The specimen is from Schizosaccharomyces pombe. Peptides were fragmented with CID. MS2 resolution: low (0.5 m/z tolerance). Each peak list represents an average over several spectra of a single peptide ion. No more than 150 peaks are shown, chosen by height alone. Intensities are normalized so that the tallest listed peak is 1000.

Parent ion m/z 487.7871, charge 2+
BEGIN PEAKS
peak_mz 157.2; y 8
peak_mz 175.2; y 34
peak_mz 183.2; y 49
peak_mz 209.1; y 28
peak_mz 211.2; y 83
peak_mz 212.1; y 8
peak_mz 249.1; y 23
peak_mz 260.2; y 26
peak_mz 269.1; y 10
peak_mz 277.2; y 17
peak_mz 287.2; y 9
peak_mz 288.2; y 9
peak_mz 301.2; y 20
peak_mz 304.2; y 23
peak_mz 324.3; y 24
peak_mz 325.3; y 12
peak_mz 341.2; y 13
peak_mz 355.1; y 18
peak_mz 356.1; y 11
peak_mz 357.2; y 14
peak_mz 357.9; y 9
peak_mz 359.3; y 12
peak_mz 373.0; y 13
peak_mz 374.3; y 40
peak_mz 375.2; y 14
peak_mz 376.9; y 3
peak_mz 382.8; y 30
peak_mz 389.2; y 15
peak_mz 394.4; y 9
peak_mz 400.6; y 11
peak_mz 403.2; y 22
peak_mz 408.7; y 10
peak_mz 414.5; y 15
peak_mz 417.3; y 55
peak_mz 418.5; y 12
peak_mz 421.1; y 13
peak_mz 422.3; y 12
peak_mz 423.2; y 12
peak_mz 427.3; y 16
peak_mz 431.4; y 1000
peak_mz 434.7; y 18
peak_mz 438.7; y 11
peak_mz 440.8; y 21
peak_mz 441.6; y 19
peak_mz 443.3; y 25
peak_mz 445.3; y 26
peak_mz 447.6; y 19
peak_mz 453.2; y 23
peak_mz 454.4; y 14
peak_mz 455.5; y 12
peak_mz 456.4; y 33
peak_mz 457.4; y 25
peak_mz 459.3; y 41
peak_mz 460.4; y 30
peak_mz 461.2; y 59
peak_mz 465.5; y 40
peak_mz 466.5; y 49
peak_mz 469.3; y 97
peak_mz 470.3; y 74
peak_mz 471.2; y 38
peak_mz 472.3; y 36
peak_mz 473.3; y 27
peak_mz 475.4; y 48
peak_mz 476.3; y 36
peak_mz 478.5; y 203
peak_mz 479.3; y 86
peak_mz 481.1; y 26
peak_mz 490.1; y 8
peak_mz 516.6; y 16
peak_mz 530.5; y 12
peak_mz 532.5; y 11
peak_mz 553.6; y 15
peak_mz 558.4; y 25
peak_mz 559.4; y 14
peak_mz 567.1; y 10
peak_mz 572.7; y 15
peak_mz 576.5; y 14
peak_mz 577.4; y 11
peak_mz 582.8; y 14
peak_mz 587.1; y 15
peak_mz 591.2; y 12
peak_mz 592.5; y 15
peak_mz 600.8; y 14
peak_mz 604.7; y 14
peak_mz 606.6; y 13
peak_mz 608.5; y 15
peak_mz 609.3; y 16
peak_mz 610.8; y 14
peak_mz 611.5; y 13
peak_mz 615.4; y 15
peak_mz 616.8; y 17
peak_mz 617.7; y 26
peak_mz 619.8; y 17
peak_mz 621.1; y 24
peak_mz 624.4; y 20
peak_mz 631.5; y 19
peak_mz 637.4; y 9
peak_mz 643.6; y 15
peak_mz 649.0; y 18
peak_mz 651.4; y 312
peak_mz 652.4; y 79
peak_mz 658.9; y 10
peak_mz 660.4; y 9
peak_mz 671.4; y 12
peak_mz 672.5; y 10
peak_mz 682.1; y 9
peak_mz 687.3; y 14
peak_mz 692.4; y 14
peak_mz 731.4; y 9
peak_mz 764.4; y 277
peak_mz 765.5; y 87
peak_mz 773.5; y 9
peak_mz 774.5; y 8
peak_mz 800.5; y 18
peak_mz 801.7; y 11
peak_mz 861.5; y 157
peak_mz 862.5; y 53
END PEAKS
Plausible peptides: {"IPLYALER": 0.98}
Mods: none
Theoretical neutral mass: 973.5597 Da
Source protein: 3-hydroxy-3-methylglutaryl-coenzyme A reductase (hmg1, Q10283)
Position in protein: 628-635
Assignments: y7++ 431.4; y5 651.4; y6 764.4; p-H2O++ 478.5; y7 861.5; b4-H2O 469.3; y6 M+1 765.5; b2 211.2; y5 M+1 652.4; y3 417.3; y7 M+1 862.5; a2 183.2; a4 459.3; y1 175.2; y6++ 382.8; b5 558.4; b3 324.3; y2 304.2